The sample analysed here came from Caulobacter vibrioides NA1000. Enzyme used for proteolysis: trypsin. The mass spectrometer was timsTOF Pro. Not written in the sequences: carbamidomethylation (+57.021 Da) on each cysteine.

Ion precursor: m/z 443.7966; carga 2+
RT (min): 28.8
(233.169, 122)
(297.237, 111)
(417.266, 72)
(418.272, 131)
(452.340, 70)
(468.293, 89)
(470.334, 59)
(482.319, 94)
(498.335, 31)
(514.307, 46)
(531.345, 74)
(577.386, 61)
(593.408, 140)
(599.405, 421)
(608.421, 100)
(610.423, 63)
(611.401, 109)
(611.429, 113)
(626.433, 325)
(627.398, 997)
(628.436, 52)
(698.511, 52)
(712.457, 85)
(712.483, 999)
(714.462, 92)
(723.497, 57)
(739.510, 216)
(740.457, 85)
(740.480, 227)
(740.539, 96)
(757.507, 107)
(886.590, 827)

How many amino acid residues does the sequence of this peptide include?
It has 7 residues.

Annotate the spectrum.
ion	m/z
y4	470.334
y5 +R	626.433
y6 +L	739.510
b3 +FLR	417.266
b4 +P	514.307
b5 +L	627.398
b6 +L	740.480
a2	233.169
a5	599.405
a6	712.483
p	886.590

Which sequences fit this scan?
FLRPLLK
Reliability: very high

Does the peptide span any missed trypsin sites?
No site was missed.